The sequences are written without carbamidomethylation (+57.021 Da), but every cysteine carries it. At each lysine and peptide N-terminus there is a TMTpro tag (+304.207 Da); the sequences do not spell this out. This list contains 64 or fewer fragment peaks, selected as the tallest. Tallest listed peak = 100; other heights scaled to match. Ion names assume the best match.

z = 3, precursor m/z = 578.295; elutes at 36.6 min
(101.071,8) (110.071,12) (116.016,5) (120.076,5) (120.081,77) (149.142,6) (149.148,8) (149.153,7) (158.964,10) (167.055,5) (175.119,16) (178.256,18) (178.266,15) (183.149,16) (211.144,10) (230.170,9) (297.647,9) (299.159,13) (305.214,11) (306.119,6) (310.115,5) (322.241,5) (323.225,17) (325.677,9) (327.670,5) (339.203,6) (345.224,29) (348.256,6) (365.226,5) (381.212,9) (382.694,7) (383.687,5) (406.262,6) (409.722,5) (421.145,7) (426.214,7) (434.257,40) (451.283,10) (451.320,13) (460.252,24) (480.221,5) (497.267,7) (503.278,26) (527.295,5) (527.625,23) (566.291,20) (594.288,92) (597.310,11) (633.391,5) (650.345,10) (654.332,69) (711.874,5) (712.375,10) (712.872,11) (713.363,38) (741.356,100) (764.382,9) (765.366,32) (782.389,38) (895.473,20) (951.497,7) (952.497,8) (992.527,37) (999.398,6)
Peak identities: 101.071: imm. Q | 110.071: imm. H | 120.081: imm. F | 175.119: y1 | 183.149: PL-CO internal | 211.144: PL internal | 299.159: y5++ | 305.214: cleaved tag | 310.115: GHD internal | 327.670: y6++ | 339.203: PLQ internal | 345.224: y3 | 382.694: y7-H2O++ | 406.262: a1 | 434.257: b1 | 460.252: y4 | 566.291: a2 | 594.288: b2 | 597.310: y5 | 654.332: y6 | 713.363: a3 | 741.356: b3 | 764.382: y7-H2O | 765.366: y7-NH3 | 782.389: y7 | 895.473: y8 | 951.497: b5 | 952.497: b5 M+1 | 992.527: y9
Sequence: ECFPLQGHDVAR, probability 0.99
Modifications: only the fixed ones; Molecular formula: C69[13C]7H118N20[15N]2O22S; Calculated monoisotopic mass: 1731.8687 Da; Share of listed intensity explained: 71%; Bonds covered: 10 of 11; Protein: Mitochondrial ribosome-associated GTPase 1 (Mtg1, Q8R2R6); Neutral mass: 1731.863 Da

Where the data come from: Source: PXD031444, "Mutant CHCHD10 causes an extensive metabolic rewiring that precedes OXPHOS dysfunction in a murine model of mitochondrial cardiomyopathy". The material is from Mus musculus. Conditions of this sample: material: heart. Enzyme: trypsin. Which instrument and fragmentation? Orbitrap Fusion Lumos and HCD.